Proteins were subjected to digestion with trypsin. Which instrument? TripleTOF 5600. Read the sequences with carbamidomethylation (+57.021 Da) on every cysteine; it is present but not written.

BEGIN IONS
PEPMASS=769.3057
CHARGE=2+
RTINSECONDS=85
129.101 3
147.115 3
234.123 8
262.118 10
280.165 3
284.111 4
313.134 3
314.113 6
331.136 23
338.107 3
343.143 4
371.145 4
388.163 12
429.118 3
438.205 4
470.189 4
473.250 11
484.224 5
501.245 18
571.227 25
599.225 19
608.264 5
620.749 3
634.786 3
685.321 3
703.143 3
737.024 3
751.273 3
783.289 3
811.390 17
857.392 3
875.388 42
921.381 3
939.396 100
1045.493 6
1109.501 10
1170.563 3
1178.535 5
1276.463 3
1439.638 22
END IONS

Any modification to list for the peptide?
Yes, list phosphorylation on S3, oxidation on M8 and oxidation on M11.

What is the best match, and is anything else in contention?
* NFS[+79.9663]GIPSM[+15.9949]GAM[+15.9949]EGK	99%

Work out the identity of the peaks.
939.396: y9, 571.227: a5, 599.225: b5, 501.245: b5-98, 388.163: b4-98, 1109.501: y11, 262.118: b2, 234.123: a2, 921.381: y9-18, 429.118: b3, 129.101: y1-18, 147.115: y1

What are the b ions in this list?
b2, b3 and b5.